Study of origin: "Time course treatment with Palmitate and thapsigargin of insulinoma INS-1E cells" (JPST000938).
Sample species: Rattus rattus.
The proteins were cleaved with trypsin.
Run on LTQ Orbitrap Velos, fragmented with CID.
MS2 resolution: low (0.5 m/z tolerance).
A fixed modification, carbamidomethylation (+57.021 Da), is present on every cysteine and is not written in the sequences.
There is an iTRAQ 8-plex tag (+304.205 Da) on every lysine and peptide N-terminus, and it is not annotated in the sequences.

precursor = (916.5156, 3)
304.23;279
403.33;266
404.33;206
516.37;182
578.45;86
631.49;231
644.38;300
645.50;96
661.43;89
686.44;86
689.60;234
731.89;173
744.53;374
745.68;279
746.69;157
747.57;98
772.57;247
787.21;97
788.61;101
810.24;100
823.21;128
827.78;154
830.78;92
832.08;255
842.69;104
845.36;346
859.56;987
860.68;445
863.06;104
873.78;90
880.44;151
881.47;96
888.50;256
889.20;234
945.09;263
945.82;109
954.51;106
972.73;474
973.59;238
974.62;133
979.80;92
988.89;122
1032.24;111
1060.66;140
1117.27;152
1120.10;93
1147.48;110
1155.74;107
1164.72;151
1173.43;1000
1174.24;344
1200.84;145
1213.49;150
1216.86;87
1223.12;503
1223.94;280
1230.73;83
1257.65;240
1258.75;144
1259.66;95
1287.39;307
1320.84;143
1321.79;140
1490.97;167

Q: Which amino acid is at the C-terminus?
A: That is arginine (R).

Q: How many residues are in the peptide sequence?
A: 23 residues long.

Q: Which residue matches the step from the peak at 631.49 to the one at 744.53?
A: The residue matching the gap of 113.04 is leucine or isoleucine (L/I), residue mass 113.08.

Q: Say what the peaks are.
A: 304.23 is y2 +ER, 403.33 is y3 +V, 516.37 is y4 +L, 644.38 is y5 +Q, 772.57 is y6 +Q, 859.56 is y7 +S, 972.73 is y8 +I, 1200.84 is y10 +DI, 1257.65 is y11 +G, 631.49 is b3 +VQV, 744.53 is b4 +L, 1060.66 is b8, 1320.84 is b10 +LM(ox), 689.60 is b11^2 +G, 1490.97 is b12 +L, 832.08 is b14^2 +GD, 945.09 is b16^2 +II, 988.89 is b17^2 +S, 1173.43 is b20^2 +QQL, 1223.12 is b21^2 +V, 1287.39 is b22^2 +E, 1155.74 is b9-H2O, 823.21 is b14-H2O^2, 979.80 is b17-H2O^2, 645.50 is y5 isotope, 860.68 is y7 isotope, 1258.75 is y11 isotope, 1321.79 is b10 isotope

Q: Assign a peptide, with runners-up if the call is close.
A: VQVLTAGSLM(ox)GLGDIISQQLVER
Confidence: firm, 99%